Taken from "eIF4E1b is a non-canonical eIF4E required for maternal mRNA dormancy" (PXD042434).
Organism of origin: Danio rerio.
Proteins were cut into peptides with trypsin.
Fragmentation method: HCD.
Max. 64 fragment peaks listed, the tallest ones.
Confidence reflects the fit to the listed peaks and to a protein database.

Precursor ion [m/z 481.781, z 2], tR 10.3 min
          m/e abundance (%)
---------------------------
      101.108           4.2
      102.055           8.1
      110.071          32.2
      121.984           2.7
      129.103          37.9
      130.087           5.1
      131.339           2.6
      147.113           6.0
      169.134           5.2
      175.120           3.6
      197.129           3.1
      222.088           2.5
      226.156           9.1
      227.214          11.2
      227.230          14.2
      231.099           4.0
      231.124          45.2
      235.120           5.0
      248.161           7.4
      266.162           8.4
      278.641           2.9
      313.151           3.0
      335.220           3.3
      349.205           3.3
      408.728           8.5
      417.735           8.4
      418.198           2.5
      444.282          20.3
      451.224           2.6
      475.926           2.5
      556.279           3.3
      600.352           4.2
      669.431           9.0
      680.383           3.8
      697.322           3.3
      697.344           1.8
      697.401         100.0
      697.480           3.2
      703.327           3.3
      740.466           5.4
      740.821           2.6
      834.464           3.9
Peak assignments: 101.108 a1, 110.071 imm H, 175.120 y1, 235.120 internal-HP, 266.162 b2, 313.151 internal-PTN, 335.220 a3, 349.205 y6++, 408.728 y7-H2O++, 417.735 y7++, 600.352 y5, 680.383 y6-NH3, 697.401 y6, 834.464 y7
Best match: KHPTNLPR (0.90)
Molecular formula: C42H71N15O11; Theoretical neutral mass: 961.5457 Da; Matched intensity: 46%; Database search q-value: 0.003; Organism: Danio rerio; Measured neutral mass: 961.547 Da; Residues the ladder does not order: T4-P7